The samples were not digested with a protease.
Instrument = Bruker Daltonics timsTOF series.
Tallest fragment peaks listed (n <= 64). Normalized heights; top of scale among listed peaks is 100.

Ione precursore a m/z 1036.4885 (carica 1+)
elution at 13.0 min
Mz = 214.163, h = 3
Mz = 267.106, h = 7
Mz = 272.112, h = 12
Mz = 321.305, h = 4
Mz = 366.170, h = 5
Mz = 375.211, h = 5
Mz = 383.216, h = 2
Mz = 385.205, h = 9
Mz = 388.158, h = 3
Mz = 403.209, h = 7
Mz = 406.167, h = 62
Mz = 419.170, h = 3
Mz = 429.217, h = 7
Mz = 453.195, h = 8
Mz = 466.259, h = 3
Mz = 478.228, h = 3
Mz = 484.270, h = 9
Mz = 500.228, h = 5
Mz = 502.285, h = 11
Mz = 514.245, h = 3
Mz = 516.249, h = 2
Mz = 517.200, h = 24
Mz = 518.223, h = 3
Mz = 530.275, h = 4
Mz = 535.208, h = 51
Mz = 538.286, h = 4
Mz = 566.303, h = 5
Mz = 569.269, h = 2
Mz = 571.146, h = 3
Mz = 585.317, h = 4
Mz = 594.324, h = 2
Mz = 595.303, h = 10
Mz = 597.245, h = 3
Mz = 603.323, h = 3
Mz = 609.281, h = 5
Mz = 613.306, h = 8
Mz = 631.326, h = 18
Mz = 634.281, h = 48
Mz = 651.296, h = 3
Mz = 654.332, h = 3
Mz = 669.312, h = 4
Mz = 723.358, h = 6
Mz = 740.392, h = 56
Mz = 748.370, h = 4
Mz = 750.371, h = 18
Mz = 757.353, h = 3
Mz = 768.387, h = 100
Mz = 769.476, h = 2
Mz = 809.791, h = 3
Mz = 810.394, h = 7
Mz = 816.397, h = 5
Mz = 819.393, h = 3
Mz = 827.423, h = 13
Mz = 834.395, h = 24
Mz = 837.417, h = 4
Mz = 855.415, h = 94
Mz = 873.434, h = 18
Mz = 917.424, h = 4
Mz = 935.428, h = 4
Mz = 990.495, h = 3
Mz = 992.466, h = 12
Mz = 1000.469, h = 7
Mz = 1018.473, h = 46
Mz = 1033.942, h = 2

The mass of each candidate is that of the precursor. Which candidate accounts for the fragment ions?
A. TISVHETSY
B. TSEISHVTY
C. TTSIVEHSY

Option C, TTSIVEHSY.

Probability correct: 99%
Labelled peaks:
| m/z | ion |
|---|---|
| 406.167 | y3 +HSY |
| 535.208 | y4 +E |
| 634.281 | y5 +V |
| 834.395 | y7 +SI |
| 935.428 | y8 +T |
| 403.209 | b4 |
| 502.285 | b5 +V |
| 631.326 | b6 +E |
| 768.387 | b7 +H |
| 855.415 | b8 +S |
| 388.158 | y3-18 |
| 517.200 | y4-18 |
| 816.397 | y7-18 |
| 917.424 | y8-18 |
| 385.205 | b4-18 |
| 484.270 | b5-18 |
| 613.306 | b6-18 |
| 750.371 | b7-18 |
| 837.417 | b8-18 |
| 603.323 | a6 |
| 740.392 | a7 |
| 827.423 | a8 |
| 1018.473 | p-18 |
| 267.106 | internal-EH |
| 366.170 | internal-VEH |